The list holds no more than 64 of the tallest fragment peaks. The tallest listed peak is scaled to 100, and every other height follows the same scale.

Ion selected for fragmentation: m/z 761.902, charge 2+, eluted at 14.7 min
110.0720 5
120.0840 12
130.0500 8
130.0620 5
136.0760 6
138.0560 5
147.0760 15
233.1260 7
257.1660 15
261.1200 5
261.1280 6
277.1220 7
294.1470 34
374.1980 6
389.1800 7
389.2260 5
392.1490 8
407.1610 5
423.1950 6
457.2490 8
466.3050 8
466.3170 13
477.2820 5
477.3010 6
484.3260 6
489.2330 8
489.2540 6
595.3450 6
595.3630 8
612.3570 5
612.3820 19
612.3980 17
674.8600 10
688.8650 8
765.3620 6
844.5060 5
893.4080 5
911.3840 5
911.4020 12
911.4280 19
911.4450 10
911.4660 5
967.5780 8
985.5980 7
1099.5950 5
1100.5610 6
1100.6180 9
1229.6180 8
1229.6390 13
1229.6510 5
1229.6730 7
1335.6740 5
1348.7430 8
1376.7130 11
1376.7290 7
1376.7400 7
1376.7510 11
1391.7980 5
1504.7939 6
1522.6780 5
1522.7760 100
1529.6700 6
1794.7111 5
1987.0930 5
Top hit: KQKVQPYLDEFQ
Estimated probability: 0.99
Close rivals: -
Modifications: none
Elemental formula: C70H107N17O21
Matched intensity: 34%
Bonds covered: 6 of 11
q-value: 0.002
Residues whose order the peaks leave open: K1-V4, P6-L8
Explained peaks:
294.1470 y2
612.3820 b5
147.0760 y1
466.3170 b4-H2O
911.4020 y7
1376.7130 b11
1100.6180 b9
595.3630 b5-NH3
130.0500 y1-NH3
489.2330 int(PYLD)
967.5780 b8-H2O
392.1490 int(DEF)
688.8650 b11²⁺
985.5980 b8
389.1800 int(QPY)
277.1220 y2-NH3
423.1950 y3
484.3260 b4
136.0760 imm(Y)
1229.6510 b10
893.4080 y7-H2O

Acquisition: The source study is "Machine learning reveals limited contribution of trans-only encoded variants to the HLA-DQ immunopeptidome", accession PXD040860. The sample originates from Homo sapiens. Recorded for this sample: run type: fraction series; strain: IHW09084; material: HLA-homozygous B lymphoblastoid cells; medium: RPMI with 15% fetal bovine serum and sodium pyruvate; extract: HLA-DQ-bound peptides (SPVL3 antibody affinity eluate); fraction: RP-HPLC fraction 20. Sample preparation did not include digestion with a protease. Instrument used: TripleTOF 5600.